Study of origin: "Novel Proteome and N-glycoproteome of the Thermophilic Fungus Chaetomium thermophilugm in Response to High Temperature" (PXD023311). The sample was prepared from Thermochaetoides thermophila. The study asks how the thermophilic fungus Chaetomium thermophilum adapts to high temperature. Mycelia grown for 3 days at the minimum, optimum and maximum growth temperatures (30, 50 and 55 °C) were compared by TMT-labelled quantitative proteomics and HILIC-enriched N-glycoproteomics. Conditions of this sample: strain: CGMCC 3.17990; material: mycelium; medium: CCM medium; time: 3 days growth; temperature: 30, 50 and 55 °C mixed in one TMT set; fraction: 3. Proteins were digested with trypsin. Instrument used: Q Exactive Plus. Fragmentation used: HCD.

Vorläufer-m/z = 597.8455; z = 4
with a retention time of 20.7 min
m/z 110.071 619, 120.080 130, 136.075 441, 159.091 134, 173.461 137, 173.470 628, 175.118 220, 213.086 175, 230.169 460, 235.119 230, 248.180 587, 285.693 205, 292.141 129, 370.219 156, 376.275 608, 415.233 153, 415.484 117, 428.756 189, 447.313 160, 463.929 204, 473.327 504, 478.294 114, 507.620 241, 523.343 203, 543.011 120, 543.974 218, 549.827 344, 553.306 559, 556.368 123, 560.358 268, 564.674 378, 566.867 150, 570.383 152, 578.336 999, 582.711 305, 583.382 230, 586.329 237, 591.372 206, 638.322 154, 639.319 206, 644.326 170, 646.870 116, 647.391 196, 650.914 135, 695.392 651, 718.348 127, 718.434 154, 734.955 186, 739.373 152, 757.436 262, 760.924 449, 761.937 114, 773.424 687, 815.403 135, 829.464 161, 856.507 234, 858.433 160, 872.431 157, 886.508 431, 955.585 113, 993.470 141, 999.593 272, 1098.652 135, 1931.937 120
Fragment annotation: [(110.071, "immonium H"), (230.169, "tag ion"), (376.275, "y1"), (463.929, "y10+++"), (549.827, "y8++"), (646.870, "y9++"), (695.392, "y10++"), (773.424, "b5"), (886.508, "b6"), (999.593, "b7"), (1098.652, "y8")]
Peptide call: [TMT6plex]-ELATEILPH[Carbamidomethyl]PPTGVDRK[TMT6plex], probability 35% / something else, probability 65%
Measured neutral mass: 2387.353 Da